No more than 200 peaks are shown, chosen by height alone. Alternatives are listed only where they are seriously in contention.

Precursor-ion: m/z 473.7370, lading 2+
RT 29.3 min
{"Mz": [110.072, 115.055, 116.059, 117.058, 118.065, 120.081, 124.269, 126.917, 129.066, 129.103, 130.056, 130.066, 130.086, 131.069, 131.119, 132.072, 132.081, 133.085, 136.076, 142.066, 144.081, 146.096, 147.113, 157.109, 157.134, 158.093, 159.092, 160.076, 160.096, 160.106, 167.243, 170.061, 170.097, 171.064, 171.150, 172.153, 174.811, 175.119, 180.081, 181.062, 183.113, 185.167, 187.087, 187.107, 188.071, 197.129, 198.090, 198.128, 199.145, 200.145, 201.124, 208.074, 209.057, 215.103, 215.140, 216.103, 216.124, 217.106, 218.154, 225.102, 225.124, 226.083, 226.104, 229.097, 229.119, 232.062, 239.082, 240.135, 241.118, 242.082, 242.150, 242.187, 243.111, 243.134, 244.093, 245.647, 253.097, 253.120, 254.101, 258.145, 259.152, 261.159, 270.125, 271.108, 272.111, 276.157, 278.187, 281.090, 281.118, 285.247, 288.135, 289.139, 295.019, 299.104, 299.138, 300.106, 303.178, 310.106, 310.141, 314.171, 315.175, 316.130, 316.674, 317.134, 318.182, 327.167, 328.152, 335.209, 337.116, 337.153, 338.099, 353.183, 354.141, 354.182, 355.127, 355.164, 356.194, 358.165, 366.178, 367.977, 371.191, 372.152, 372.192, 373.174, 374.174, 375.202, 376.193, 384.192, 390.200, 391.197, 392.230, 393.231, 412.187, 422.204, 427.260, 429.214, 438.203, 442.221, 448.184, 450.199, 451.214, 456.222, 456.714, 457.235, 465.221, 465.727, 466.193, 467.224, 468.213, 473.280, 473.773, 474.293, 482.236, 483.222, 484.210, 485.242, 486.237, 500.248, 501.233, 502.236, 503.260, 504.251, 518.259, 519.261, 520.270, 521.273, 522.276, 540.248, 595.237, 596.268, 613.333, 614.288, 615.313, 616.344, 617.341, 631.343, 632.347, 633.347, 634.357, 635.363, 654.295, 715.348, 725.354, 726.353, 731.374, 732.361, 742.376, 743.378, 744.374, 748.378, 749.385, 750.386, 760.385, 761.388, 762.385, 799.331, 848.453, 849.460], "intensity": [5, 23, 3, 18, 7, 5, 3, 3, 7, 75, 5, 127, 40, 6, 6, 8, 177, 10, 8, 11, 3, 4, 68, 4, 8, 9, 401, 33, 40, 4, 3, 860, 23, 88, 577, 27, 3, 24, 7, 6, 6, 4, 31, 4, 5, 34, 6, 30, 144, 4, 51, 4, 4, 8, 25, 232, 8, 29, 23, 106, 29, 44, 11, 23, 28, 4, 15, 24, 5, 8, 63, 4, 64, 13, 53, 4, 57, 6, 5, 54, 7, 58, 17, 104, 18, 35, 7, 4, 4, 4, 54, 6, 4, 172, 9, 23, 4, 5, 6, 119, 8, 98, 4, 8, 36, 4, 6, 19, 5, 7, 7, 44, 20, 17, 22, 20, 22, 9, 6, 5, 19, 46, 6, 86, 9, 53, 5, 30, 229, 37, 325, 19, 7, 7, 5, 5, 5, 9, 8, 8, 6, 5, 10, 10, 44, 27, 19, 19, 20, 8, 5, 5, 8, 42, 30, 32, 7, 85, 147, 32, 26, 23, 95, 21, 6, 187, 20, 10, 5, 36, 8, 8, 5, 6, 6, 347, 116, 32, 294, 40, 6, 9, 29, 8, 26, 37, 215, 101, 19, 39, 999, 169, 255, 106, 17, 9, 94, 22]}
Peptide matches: {"WEIQNEK": "secure"}
Molecular formula: C42H63N11O14
Calculated mass: 945.4556 Da
Precursor mass error: +4.1 ppm
Cleavages seen: 6 of 6
From protein: BBSome complex member BBS7 (BBS7, Q8IWZ6)
Protein positions: 230-236
Protein's organism: Homo sapiens
Annotated peaks:
mz,ion
129.103,y1-H2O
130.086,y1-NH3
147.113,y1
159.092,imm(W)
160.096,imm(W) M+1
258.145,y2-H2O
276.157,y2
288.135,a2
289.139,a2 M+1
316.130,b2
317.134,b2 M+1
353.183,EIQ-H2O internal
354.141,QNE-H2O internal
356.194,IQN internal
371.191,EIQ internal
372.152,QNE internal
372.192,y3-H2O
373.174,y3-NH3
374.174,y3-NH3 M+1
390.200,y3
429.214,b3
465.221,p-NH3^2+
465.727,p-NH3^2+ M+1
500.248,y4-H2O
501.233,y4-NH3
502.236,y4-NH3 M+1
518.259,y4
519.261,y4 M+1
540.248,b4-NH3
613.333,y5-H2O
631.343,y5
632.347,y5 M+1
633.347,y5 M+2
654.295,b5-NH3
742.376,y6-H2O
743.378,y6-H2O M+1
760.385,y6
761.388,y6 M+1
762.385,y6 M+2

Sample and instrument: Sampled organism(s): Homo sapiens. The digesting enzyme was trypsin. Fragmentation | HCD.